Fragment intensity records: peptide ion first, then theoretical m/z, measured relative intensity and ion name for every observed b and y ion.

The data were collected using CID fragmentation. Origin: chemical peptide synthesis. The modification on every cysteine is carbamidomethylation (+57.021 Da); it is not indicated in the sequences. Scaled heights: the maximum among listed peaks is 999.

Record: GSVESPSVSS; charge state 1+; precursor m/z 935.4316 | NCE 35
460.204 20 b(5)
476.235 539 y(5)
557.257 30 b(6)
563.267 250 y(6)
644.289 70 b(7)
692.310 70 y(7)
743.357 999 b(8)
791.378 40 y(8)
830.389 559 b(9)

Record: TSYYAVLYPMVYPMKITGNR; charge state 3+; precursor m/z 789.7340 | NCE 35
344.709 40 y(6)(2+)
346.183 20 y(3)
352.150 50 b(3)
410.229 20 y(7)(2+)
447.231 50 y(4)
458.755 50 y(8)(2+)
515.214 100 b(4)
540.287 130 y(9)(2+)
560.315 40 y(5)
586.251 120 b(5)
589.821 60 y(10)(2+)
655.341 130 y(11)(2+)
685.319 220 b(6)
688.410 50 y(6)
703.868 649 y(12)(2+)
798.403 50 b(7)
819.451 70 y(7)
841.941 999 y(14)(2+)
891.476 769 y(15)(2+)
904.444 10 b(15)(2+)
916.503 210 y(8)
926.994 699 y(16)(2+)
960.986 10 b(16)(2+)
961.467 80 b(8)
1008.526 460 y(17)(2+)
1011.509 30 b(17)(2+)
1040.020 60 b(18)(2+)
1058.519 30 b(9)
1079.567 190 y(9)
1090.058 500 y(18)(2+)
1133.574 10 y(19)(2+)
1178.635 50 y(10)
1189.560 20 b(10)
1288.628 20 b(11)
1309.676 20 y(11)
1406.728 20 y(12)

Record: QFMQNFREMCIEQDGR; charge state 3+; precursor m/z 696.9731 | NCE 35
232.140 264 y(2)
276.134 38 b(2)
347.167 57 y(3)
359.180 57 y(6)(2+)
407.175 38 b(3)
439.195 57 y(7)(2+)
475.226 207 y(4)
476.727 38 b(7)(2+)
504.716 57 y(8)(2+)
535.233 19 b(4)
541.248 38 b(8)(2+)
569.237 113 y(9)(2+)
604.269 452 y(5)
606.768 170 b(9)(2+)
647.287 226 y(10)(2+)
649.276 38 b(5)
686.783 57 b(10)(2+)
717.353 283 y(6)
720.822 207 y(11)(2+)
743.325 75 b(11)(2+)
777.843 396 y(12)(2+)
807.847 38 b(12)(2+)
841.872 358 y(13)(2+)
877.383 189 y(7)
907.393 999 y(14)(2+)
929.389 170 b(14)(2+)
980.927 57 y(15)(2+)
1008.424 57 y(8)
1137.466 38 y(9)

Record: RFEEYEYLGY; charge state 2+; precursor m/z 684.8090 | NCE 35
239.103 400 y(2)
352.187 170 y(3)
427.688 20 b(6)(2+)
433.219 40 b(3)
509.219 300 b(7)(2+)
515.250 250 y(4)
562.262 80 b(4)
565.761 649 b(8)(2+)
594.272 999 b(9)(2+)
644.293 100 y(5)
725.325 150 b(5)
807.356 50 y(6)
854.368 450 b(6)
936.399 20 y(7)
1017.431 679 b(7)
1130.515 959 b(8)
1187.537 410 b(9)